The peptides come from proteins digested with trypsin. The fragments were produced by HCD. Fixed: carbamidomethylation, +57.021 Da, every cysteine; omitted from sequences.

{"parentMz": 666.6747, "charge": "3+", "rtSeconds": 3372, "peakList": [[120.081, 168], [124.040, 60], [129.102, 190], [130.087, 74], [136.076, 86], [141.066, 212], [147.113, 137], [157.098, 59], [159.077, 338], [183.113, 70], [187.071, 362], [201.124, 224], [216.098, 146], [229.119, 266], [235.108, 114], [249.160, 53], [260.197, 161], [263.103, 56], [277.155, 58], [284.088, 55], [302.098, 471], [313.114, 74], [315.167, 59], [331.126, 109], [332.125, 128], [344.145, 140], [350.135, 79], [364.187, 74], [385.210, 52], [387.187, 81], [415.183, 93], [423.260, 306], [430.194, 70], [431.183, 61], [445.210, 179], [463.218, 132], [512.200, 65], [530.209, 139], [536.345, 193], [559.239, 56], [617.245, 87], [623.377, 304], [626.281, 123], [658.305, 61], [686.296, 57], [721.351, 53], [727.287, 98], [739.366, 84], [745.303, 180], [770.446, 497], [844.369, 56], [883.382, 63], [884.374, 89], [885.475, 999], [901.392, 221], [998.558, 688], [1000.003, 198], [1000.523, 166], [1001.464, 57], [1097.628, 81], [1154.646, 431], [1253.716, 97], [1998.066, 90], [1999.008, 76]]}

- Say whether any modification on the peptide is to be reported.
  No reportable modification.

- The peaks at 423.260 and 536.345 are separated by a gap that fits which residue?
  The gap is 113.085, which matches leucine or isoleucine (L/I), residue mass 113.084.

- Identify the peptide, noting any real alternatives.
  GEDLDSQVGVIDFSLYLK [99%]

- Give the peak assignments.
  120.081 immonium F | 129.102 y1-H2O | 130.087 y1-NH3 | 136.076 immonium Y | 147.113 y1 | 157.098 VG internal | 159.077 a2 | 183.113 SL-H2O internal | 187.071 b2 | 201.124 SL internal | 216.098 SQ internal | 229.119 DL internal | 235.108 FS internal | 249.160 LY-CO internal | 260.197 y2 | 263.103 DF internal | 277.155 LY internal | 284.088 b3-H2O | 302.098 b3 | 313.114 DSQ-H2O internal | 315.167 SQV internal | 331.126 DSQ internal | 332.125 DFS-H2O internal | 344.145 DLD internal | 350.135 DFS internal | 364.187 SLY internal | 385.210 GVID internal | 387.187 a4 | 415.183 b4 | 423.260 y3 | 430.194 DSQV internal | 463.218 IDFS internal | 512.200 b5-H2O | 530.209 b5 | 536.345 y4 | 617.245 b6 | 623.377 y5 | 727.287 b7-H2O | 745.303 b7 | 770.446 y6 | 844.369 b8 | 883.382 b9-H2O | 885.475 y7 | 901.392 b9 | 998.558 y8 | 1097.628 y9 | 1154.646 y10 | 1253.716 y11